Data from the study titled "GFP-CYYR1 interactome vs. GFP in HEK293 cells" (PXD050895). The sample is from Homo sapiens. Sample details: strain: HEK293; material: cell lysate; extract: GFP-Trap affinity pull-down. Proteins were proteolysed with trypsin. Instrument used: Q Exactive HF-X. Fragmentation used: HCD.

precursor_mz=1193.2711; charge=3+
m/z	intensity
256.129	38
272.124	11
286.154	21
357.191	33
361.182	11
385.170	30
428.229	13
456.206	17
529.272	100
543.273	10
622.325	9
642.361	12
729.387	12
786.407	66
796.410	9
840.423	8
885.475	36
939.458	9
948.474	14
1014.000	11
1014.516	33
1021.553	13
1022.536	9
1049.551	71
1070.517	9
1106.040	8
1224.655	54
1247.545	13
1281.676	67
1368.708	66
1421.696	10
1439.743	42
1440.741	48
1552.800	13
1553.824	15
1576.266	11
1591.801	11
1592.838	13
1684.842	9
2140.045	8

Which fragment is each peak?
361.182 y3 +GER | 529.272 y5 +PA | 642.361 y6 +L | 729.387 y7 +S | 786.407 y8 +G | 885.475 y9 +V | 1014.516 y10 +E | 1224.655 y12 +PI | 1281.676 y13 +G | 1368.708 y14 +S | 1439.743 y15 +A | 286.154 b2 +VW | 357.191 b3 +A | 428.229 b4 +A | 796.410 b7 +PDR | 1049.551 b10 +GPV | 2140.045 y22-NH3 | 939.458 b19-NH3^2+ | 1021.553 a10 | 543.273 PSTSGI internal | 622.325 PDRGPV internal | 1440.741 y15 isotope

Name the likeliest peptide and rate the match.
VWAAPDRGPVPSTSGISSEMLASGPIEVGSLPAGER
Estimated confidence: firm
Next best: n/a